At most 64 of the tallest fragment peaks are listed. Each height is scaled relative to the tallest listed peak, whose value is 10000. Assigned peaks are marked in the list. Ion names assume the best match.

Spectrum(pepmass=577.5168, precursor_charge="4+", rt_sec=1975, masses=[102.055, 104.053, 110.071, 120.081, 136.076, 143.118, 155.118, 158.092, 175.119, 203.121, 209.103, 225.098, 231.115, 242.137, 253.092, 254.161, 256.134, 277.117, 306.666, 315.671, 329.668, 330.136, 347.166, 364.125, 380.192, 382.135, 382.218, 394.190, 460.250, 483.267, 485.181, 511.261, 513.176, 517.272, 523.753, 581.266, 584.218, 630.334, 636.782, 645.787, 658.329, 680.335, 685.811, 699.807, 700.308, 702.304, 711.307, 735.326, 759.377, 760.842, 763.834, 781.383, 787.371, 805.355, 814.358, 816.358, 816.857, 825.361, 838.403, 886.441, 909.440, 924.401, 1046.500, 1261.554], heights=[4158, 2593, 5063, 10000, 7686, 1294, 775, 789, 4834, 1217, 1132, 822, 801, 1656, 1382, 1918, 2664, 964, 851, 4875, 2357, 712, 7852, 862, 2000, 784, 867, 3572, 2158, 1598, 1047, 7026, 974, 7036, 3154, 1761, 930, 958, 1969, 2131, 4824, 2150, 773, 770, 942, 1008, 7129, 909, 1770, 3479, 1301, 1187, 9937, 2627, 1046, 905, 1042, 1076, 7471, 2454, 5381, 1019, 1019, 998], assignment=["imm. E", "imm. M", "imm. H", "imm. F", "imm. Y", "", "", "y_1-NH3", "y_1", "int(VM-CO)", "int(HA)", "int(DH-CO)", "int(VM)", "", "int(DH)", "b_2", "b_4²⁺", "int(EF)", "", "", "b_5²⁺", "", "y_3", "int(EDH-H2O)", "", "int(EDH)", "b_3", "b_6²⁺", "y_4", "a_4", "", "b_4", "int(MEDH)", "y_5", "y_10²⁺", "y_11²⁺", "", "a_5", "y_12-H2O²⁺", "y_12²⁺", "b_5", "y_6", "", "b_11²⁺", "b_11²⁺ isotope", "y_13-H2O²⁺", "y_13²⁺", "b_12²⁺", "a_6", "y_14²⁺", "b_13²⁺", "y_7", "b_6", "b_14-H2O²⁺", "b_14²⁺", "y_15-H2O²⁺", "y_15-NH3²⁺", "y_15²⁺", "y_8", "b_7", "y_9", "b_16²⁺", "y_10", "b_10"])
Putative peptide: PRQEFEVMEDHAGTYGLGDR
Certainty: confident, 99%
Modified residues: none | Elemental formula: C98H147N29O34S | Monoisotopic mass: 2306.0386 Da | Precursor error: -0.2 ppm | Explained intensity: 91% | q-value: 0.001 | Protein match: Microtubule-associated protein tau (MAPT, P10636) | Organism: Homo sapiens | Specificity: one end was not made by the enzyme

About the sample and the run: Species of origin: Homo sapiens. Conditions of this sample: material: recombinant tau 0N4R protein; genotype: wild type tau; treatment: PKA then SAPK4 phosphorylation. The digest was prepared with trypsin. Instrument of acquisition: Q Exactive.